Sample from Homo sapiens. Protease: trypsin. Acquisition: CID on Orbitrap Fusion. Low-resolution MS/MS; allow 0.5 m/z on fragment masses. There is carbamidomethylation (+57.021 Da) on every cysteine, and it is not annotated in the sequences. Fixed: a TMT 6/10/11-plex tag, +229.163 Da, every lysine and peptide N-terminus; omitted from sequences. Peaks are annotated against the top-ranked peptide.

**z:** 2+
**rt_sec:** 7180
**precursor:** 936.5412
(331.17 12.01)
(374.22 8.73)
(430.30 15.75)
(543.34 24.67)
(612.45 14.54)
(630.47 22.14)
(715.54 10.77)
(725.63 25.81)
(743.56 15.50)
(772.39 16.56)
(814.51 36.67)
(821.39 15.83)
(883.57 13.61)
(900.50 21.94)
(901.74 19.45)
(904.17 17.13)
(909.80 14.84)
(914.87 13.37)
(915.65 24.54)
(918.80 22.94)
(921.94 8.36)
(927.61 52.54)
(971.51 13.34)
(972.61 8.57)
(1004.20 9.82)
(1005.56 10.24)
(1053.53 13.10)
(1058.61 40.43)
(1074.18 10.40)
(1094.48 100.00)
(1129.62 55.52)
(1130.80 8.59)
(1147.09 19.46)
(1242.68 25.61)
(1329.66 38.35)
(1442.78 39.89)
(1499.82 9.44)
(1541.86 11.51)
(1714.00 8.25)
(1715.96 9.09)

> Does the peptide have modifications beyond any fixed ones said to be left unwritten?
Negative.

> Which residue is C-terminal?
R (arginine).

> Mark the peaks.
| m/z | ion |
|---|---|
| 772.39 | y7 |
| 900.50 | y8 |
| 971.51 | y9 |
| 1058.61 | y10 |
| 1129.62 | y11 |
| 1242.68 | y12 |
| 1329.66 | y13 |
| 1442.78 | y14 |
| 1541.86 | y15 |
| 331.17 | b1 |
| 430.30 | b2 |
| 543.34 | b3 |
| 630.47 | b4 |
| 743.56 | b5 |
| 814.51 | b6 |
| 972.61 | b8 |
| 1499.82 | b13 |
| 612.45 | b4-H2O |
| 725.63 | b5-H2O |
| 883.57 | b7-H2O |
| 715.54 | a5 or y6 |
| 927.61 | precursor-H2O++ |
| 1130.80 | y11 isotope |

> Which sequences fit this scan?
TVLSIASAQGNVEVVR
ID confidence: 99%

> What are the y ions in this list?
y7, y8, y9, y10, y11, y12, y13, y14 and y15.